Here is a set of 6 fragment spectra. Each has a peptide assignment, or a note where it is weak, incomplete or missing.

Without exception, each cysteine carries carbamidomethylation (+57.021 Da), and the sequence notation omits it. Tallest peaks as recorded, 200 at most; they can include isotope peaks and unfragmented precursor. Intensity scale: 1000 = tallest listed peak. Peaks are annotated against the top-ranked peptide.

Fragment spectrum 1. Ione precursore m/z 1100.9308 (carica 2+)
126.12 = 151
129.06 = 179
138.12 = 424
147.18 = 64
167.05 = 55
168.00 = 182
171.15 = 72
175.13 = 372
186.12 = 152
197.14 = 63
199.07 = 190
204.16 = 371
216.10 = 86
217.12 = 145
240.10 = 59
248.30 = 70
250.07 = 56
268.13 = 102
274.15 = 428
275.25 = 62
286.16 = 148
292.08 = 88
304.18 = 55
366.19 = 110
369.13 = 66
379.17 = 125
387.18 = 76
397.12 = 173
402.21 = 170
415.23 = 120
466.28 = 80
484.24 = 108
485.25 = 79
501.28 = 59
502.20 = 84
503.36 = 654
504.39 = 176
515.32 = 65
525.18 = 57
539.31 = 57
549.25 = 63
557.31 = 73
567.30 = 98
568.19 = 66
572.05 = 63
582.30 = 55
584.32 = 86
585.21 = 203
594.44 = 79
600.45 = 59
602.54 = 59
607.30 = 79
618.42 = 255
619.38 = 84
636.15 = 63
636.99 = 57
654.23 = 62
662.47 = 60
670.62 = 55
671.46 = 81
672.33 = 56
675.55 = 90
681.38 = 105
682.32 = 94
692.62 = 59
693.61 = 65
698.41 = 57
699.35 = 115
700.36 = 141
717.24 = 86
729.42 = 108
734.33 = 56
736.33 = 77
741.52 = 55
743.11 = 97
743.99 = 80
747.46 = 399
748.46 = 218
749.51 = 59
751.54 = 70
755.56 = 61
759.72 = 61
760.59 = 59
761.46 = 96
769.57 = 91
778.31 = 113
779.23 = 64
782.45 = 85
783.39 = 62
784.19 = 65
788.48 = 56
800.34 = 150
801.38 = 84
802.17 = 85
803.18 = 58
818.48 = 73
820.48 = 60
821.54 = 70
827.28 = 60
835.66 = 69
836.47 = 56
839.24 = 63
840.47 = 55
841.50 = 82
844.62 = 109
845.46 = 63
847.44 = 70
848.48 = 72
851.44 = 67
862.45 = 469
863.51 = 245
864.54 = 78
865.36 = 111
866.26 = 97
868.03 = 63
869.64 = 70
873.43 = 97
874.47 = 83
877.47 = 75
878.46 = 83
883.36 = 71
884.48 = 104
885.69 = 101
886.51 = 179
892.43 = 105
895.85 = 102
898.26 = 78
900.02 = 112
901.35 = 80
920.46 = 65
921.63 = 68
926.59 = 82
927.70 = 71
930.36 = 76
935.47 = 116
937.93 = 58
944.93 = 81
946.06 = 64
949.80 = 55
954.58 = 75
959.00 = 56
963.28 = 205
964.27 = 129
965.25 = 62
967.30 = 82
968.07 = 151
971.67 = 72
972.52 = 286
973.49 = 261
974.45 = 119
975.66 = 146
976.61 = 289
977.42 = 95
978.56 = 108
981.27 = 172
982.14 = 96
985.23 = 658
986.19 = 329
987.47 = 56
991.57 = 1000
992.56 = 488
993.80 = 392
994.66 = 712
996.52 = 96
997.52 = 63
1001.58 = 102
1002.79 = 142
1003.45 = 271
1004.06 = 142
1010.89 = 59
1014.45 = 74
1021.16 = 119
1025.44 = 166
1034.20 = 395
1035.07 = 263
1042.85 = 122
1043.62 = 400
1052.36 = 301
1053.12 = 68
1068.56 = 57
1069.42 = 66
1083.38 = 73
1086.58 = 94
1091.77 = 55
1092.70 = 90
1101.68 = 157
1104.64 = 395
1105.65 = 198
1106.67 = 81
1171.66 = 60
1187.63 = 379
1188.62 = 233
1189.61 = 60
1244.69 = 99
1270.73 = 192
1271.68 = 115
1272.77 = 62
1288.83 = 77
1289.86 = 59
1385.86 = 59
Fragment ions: y1 175.13, y2 274.15, y3 402.21, y4 503.36, y5 618.42, y6 747.46, y7 862.45, y8 991.57, y9 1104.64, b2 217.12, b3 304.18, y6-H2O 729.42, y9-H2O 1086.58, b2-H2O 199.07, b3-H2O 286.16, b4-H2O 415.23, b5-H3PO4 502.20, b8-H3PO4 898.26, parent-H3PO4^2 1052.36, y4 iso1 504.39, y5 iso1 619.38, y6 iso1 748.46, y7 iso1 863.51, y8 iso1 992.56, y9 iso1 1105.65
Proposed peptides: {"ESSES(+79.97)T(+79.97)NTTIEDEDTKVR": "very low", "ESSES(+79.97)TNTT(+79.97)IEDEDTKVR": "very low", "ESS(+79.97)EST(+79.97)NTTIEDEDTKVR": "very low", "ESS(+79.97)ESTNTT(+79.97)IEDEDTKVR": "very low"}
The doubt is over which residue is modified.

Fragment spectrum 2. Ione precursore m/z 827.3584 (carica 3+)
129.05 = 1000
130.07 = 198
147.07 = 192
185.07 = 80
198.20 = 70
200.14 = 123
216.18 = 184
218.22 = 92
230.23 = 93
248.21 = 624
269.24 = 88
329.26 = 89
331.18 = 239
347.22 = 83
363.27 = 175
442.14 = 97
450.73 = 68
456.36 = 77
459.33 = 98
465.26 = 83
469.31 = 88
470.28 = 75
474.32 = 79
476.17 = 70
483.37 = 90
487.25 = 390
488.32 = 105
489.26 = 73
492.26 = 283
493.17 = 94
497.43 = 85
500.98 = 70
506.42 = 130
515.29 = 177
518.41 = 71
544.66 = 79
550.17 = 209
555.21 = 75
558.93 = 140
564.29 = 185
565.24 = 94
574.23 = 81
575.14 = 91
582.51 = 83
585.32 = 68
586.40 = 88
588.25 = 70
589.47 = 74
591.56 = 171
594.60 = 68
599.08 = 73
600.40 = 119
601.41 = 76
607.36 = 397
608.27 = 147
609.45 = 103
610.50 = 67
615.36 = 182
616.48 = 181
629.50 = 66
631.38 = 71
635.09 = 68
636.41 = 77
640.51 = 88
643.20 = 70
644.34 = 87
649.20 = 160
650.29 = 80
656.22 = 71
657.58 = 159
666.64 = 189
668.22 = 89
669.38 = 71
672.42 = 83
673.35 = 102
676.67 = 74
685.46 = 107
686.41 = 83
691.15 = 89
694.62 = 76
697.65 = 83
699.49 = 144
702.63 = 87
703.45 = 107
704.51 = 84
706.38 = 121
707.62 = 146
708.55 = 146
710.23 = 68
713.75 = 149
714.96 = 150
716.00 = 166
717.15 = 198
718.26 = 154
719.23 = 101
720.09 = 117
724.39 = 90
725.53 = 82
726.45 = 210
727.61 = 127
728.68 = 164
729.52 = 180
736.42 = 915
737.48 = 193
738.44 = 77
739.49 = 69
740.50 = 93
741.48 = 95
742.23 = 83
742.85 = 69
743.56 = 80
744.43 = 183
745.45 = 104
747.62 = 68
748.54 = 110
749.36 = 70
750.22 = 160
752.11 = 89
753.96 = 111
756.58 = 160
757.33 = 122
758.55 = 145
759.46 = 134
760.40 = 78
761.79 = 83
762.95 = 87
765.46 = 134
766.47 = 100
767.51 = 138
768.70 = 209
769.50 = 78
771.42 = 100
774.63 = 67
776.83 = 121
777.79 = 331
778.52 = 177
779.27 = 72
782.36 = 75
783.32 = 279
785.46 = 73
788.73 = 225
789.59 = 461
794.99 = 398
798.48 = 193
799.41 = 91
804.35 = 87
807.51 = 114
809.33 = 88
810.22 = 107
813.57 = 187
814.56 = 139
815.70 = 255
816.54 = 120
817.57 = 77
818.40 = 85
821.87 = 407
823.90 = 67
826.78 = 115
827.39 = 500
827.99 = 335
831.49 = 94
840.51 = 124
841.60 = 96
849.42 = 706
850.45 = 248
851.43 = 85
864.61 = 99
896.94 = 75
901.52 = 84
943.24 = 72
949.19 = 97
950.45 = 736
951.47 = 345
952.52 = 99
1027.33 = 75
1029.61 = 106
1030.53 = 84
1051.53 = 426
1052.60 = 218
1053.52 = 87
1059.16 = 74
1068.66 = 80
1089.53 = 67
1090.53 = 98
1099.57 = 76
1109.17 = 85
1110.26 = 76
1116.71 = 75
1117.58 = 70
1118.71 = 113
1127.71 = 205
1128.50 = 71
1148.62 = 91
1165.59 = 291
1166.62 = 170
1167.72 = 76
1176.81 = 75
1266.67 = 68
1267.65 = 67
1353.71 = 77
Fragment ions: y1 147.07, y2 248.21, y3 363.27, y4 492.26, y5 607.36, y6 736.42, y7 849.42, y8 950.45, y9 1051.53, y10 1165.59, y11 1266.67, y12 1353.71, b2 216.18, b3 331.18, b5 487.25, b6 615.36, b7 744.43, b8 831.49, b10^2 564.29, y1-H2O 129.05, y2-H2O 230.23, y4-H2O 474.32, b2-H2O 198.20, b5-H2O 469.31, b7-H2O 726.45, b9-H3PO4^2 450.73, b10-H3PO4^2 515.29, b11-H3PO4^2 558.93, b15-H3PO4^2 767.51, b16-H3PO4^2 823.90, b21-H3PO4^2 1118.71, parent-H3PO4^3 794.99, b5 iso1 488.32, y4 iso1 493.17, y5 iso1 608.27, b7-H2O iso1 727.61, y6 iso1 737.48, b7 iso1 745.45, y7 iso1 850.45, y8 iso1 951.47, y9 iso1 1052.60, y10 iso1 1166.62, y11 iso1 1267.65
Proposed peptides: {"KSDGVKESS(+79.97)ESTNTTIEDEDTK": "low", "KSDGVKES(+79.97)SESTNTTIEDEDTK": "very low", "KSDGVKESSES(+79.97)TNTTIEDEDTK": "very low"}
The doubt is over which residue is modified.
Protein: Calcium/calmodulin-dependent protein kinase type II subunit alpha (CAMK2A, Q9UQM7)

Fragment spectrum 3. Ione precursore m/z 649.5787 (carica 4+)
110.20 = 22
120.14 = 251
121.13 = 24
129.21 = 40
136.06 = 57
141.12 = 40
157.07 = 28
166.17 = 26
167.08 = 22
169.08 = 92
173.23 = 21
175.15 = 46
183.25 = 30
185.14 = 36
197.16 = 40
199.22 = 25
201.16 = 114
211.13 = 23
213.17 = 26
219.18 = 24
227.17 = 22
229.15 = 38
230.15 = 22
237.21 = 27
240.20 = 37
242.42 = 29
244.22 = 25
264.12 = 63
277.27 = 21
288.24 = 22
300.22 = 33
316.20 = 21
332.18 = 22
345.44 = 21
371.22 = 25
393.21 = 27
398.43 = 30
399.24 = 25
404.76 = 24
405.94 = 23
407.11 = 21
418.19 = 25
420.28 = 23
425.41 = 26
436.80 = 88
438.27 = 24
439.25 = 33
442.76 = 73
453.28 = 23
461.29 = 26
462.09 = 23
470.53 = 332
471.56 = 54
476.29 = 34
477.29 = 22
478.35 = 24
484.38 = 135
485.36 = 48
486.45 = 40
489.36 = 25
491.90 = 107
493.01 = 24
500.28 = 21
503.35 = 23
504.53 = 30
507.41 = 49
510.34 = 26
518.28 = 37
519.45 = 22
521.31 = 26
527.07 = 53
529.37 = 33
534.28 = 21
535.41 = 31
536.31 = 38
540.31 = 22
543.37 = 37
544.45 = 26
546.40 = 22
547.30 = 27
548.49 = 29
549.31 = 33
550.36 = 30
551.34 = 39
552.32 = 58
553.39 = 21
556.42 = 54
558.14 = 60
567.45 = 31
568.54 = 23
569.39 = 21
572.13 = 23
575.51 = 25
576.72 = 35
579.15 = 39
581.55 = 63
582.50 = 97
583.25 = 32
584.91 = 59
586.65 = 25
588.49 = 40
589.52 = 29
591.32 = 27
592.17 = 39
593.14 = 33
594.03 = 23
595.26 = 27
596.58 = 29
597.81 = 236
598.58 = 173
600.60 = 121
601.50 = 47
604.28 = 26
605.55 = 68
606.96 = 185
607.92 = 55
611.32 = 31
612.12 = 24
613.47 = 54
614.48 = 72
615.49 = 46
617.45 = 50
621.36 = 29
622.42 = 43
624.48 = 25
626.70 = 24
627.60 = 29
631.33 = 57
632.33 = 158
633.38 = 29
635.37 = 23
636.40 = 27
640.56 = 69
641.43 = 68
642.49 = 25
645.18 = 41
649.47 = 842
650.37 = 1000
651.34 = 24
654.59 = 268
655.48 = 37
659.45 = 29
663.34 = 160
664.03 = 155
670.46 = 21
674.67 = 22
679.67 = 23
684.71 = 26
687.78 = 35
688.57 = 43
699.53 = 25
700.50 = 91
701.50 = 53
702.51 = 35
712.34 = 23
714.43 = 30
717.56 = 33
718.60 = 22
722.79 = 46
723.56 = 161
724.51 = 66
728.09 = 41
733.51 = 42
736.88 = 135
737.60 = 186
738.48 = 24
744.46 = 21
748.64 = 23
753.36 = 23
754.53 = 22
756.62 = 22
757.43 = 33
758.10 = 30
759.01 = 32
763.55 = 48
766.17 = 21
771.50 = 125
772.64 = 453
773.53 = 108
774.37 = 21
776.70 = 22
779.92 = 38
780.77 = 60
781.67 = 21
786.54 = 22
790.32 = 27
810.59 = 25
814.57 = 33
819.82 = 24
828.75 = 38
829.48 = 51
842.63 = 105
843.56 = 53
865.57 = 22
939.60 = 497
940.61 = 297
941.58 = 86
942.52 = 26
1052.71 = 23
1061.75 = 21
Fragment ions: y1 175.15, y2 288.24, y4 484.38, y5 613.47, y6 700.50, y7 771.50, y8 842.63, y9 939.60, y9^2 470.53, y10 1052.71, y10^2 527.07, b10^2 556.42, b11^2 606.96, b12^2 663.34, b13^2 736.88, b14^2 772.64, b10-H3PO4^2 507.41, b11-H3PO4^2 558.14, b12-H3PO4^2 614.48, b12-H2O^2 654.59, b13-H2O^2 728.09, b14-H3PO4^2 723.56, b14-H2O^2 763.55, b9^2 or b13^3 491.90, parent-H2O^4 645.18, immonium F 120.14, y4 iso1 485.36, y6 iso1 701.50, y8 iso1 843.56, y9 iso1 940.61
Proposed peptides: {"RRGSSGS(+79.97)VDETLFALPAASEPVIR": "low", "RRGSS(+79.97)GSVDETLFALPAASEPVIR": "very low", "RRGS(+79.97)SGSVDETLFALPAASEPVIR": "very low"}
The doubt is over which residue is modified.
Protein: Reticulon-4 (RTN4, Q9NQC3)

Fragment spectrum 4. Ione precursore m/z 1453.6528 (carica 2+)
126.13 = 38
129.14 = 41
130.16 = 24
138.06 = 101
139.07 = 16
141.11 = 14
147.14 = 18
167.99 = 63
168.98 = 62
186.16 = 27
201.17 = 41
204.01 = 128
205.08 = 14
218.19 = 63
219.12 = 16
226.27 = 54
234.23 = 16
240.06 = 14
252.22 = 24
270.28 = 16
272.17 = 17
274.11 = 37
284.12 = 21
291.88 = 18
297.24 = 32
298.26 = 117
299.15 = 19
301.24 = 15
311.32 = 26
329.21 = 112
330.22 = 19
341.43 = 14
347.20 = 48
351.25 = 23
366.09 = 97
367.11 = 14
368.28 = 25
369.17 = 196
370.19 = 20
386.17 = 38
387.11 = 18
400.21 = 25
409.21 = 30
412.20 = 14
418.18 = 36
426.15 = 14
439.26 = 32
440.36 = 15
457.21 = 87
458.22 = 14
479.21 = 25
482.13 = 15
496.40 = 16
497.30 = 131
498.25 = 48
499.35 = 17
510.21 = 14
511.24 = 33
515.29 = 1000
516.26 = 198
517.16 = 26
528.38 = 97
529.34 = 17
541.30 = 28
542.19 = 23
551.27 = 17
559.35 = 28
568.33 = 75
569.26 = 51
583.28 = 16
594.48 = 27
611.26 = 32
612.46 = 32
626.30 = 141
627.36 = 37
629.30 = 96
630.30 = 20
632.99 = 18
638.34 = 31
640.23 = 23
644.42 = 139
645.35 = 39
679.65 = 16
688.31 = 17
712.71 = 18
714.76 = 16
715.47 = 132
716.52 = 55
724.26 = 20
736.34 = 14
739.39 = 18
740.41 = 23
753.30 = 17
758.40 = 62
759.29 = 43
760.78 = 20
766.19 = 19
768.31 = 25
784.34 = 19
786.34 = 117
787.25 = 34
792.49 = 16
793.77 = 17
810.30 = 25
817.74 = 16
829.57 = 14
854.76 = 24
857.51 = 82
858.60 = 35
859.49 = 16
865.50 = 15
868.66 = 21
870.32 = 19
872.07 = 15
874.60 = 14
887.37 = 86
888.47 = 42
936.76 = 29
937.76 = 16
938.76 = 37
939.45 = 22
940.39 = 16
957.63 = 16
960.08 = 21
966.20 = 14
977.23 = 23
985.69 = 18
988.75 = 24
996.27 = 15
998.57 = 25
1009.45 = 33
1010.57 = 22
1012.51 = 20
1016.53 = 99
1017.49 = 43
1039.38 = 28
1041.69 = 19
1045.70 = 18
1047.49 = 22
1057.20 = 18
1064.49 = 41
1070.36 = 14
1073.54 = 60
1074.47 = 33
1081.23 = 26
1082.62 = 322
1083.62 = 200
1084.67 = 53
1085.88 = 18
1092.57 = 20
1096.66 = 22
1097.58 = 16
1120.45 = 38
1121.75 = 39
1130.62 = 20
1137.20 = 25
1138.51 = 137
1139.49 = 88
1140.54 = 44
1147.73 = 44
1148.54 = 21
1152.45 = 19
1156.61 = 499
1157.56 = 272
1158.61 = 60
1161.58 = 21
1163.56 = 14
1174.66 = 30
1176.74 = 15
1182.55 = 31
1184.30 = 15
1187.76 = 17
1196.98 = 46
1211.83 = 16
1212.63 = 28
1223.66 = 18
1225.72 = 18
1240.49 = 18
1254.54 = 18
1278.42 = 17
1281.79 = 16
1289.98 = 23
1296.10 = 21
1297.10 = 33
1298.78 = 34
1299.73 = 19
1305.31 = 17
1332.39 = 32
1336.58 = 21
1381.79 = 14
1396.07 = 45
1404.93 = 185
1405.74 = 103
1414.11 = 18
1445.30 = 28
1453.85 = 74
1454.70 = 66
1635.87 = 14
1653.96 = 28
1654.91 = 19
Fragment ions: y2 218.19, y3 347.20, y4 418.18, y5 515.29, y6 644.42, y7 715.47, y8 786.34, y9 857.51, y11 1082.62, b3 329.21, b4 386.17, b5 457.21, b6 528.38, b7 629.30, b8 758.40, b9 887.37, b10 1016.53, b11 1073.54, b12 1174.66, y1-H2O 129.14, y2-NH3 201.17, y4-H2O 400.21, y5-H2O 497.30, y6-H2O 626.30, y11-H2O 1064.49, b3-H2O 311.32, b4-H2O 368.28, b4-NH3 369.17, b5-H2O 439.26, b6-NH3 511.24, b7-H2O 611.26, b8-H2O 740.41, b10-H2O 998.57, b12-H2O 1156.61, parent-H3PO4^2 1404.93, b4-NH3 iso1 370.19, b5 iso1 458.22, y5 iso1 516.26, b6 iso1 529.34, b7 iso1 630.30, y6 iso1 645.35, y7 iso1 716.52, y8 iso1 787.25, y9 iso1 858.60, b9 iso1 888.47, b10 iso1 1017.49, b11 iso1 1074.47, y11 iso1 1083.62
Proposed peptides: {"KAEGAATEEEGTPKES(+79.97)EPQAAAEPAEAK": "fairly high", "KAEGAATEEEGT(+79.97)PKESEPQAAAEPAEAK": "very low"}
The doubt is over which residue is modified.
Intensity explained: 52%
Protein: Brain acid soluble protein 1 (BASP1, P80723)

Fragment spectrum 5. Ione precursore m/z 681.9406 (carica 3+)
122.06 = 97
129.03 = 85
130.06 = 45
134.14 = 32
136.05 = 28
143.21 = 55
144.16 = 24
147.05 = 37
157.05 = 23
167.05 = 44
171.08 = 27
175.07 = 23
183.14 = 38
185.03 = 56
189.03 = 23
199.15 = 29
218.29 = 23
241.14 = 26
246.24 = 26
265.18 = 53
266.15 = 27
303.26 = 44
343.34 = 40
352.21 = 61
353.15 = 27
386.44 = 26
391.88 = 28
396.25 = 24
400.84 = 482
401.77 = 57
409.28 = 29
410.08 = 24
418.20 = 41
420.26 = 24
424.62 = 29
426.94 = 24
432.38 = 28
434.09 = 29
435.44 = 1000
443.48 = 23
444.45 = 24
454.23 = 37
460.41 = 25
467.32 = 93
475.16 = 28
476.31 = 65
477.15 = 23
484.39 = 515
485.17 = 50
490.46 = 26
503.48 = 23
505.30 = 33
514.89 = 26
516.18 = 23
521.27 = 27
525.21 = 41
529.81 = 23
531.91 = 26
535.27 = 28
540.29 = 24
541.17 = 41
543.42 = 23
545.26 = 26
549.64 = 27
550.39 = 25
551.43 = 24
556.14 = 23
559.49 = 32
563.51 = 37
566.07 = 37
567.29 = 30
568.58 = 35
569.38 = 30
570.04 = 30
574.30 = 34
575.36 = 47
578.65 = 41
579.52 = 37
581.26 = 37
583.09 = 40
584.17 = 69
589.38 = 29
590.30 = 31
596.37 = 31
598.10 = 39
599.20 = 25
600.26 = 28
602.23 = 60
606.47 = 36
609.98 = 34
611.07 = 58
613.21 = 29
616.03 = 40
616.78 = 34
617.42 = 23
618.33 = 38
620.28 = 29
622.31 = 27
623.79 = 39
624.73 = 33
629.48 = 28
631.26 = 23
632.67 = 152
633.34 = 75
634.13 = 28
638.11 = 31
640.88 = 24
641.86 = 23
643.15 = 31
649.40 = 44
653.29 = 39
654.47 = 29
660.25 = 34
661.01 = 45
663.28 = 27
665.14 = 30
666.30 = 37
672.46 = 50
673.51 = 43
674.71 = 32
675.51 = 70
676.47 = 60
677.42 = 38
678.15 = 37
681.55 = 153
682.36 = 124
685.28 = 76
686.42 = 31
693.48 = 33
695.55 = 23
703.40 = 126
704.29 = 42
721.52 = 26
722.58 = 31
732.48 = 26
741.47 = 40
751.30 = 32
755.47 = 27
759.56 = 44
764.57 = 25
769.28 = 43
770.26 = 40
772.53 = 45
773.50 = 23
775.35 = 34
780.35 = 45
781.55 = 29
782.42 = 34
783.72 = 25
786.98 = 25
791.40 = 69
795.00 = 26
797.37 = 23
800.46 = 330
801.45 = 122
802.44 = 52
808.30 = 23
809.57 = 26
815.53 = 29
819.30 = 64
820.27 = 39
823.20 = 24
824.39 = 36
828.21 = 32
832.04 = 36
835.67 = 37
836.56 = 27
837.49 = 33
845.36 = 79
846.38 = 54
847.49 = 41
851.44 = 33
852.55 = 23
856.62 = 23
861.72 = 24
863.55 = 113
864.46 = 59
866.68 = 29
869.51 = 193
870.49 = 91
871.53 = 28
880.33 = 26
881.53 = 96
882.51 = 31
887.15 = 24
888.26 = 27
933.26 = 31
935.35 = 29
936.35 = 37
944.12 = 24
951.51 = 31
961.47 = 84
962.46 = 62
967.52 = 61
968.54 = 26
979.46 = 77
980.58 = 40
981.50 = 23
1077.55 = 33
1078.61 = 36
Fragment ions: y2 303.26, y4 505.30, y6 703.40, y8^2 484.39, y11^2 632.67, y1-H2O 129.03, y8-H3PO4 869.51, y8-H3PO4^2 435.44, y6 iso1 704.29
Proposed peptides: {"T(+79.97)S(+79.97)SKESSPIPS(+79.97)PTSDRK": "very low", "TS(+79.97)S(+79.97)KESSPIPS(+79.97)PTSDRK": "very low", "TSSKES(+79.97)S(+79.97)PIPS(+79.97)PTSDRK": "very low", "T(+79.97)SS(+79.97)KESSPIPS(+79.97)PTSDRK": "very low"}
The doubt is over which residue is modified.
Protein: Spectrin beta chain, non-erythrocytic 1 (SPTBN1, Q01082)

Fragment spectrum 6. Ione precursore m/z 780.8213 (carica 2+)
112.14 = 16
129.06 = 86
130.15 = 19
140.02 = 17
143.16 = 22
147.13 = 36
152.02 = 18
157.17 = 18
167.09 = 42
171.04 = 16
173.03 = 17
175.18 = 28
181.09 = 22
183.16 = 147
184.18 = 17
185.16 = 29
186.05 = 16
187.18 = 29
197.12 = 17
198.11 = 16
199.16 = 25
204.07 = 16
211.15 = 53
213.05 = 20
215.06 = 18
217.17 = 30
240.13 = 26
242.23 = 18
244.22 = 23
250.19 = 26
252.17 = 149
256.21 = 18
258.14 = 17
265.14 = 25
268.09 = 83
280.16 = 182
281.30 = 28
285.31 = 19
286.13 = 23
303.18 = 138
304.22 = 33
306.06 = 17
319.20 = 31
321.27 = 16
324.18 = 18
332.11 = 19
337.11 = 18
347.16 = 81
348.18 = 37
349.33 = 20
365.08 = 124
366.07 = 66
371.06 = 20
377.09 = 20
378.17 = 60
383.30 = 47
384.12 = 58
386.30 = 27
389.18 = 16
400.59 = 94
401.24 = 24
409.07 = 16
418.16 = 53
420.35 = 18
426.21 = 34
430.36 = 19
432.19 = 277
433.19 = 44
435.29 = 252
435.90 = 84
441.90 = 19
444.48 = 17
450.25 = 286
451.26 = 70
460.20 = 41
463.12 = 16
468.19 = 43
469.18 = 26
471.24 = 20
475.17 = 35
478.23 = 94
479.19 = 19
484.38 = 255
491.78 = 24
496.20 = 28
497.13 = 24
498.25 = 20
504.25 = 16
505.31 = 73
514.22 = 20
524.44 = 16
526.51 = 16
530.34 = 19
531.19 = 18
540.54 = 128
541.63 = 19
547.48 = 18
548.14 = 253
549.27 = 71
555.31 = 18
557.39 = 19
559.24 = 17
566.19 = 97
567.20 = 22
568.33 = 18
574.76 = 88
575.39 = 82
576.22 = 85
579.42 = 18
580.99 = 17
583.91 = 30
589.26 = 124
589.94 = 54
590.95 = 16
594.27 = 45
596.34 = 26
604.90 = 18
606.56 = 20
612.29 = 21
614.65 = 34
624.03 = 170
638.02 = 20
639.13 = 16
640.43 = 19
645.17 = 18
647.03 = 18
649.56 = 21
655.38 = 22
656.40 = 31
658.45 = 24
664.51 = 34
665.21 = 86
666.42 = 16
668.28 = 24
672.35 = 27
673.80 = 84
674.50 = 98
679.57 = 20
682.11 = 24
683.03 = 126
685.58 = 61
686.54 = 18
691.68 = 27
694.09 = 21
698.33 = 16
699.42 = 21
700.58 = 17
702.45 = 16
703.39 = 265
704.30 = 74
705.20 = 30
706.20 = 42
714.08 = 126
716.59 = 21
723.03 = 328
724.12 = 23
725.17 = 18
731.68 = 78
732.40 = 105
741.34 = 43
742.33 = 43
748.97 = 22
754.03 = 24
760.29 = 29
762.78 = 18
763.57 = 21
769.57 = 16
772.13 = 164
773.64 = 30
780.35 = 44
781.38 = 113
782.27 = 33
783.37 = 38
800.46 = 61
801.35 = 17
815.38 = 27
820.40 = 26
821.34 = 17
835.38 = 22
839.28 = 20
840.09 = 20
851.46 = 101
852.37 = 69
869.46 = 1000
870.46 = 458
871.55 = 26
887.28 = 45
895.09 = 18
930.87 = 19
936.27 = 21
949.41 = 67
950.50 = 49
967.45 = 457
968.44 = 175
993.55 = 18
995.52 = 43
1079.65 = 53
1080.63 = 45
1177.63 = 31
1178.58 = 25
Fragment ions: y1 147.13, y2 303.18, y3 418.16, y4 505.31, y6 703.39, y7^2 435.90, y8 967.45, y8^2 484.38, y10 1177.63, b2 217.17, b3 384.12, b5 594.27, y1-H2O 129.06, y3-NH3 401.24, y8-H3PO4 869.46, y8-H2O 949.41, y8-H3PO4^2 435.29, y10-H3PO4 1079.65, y11-H3PO4^2 624.03, b2-H2O 199.16, b3-H3PO4 286.13, b4-H3PO4 383.30, b5-H3PO4 496.20, b5-H2O 576.22, b7-H3PO4 760.29, a5 566.19, y10-H3PO4^2 or y9^2 540.54, y5-NH3 or y10^2 589.26, parent-H2O^2 772.13, y6 iso1 704.30, y8 iso1 968.44, y10 iso1 1178.58
Proposed peptides: {"ESS(+79.97)PIPS(+79.97)PTSDRK": "medium", "ESS(+79.97)PIPSPT(+79.97)SDRK": "very low"}
The doubt is over which residue is modified.
Protein: Spectrin beta chain, non-erythrocytic 1 (SPTBN1, Q01082)

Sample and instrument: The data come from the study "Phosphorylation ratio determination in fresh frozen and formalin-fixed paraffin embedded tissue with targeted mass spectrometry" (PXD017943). The sample was sourced from Homo sapiens. The instrument used was Orbitrap Fusion Lumos. MS2 resolution: low (0.5 m/z tolerance).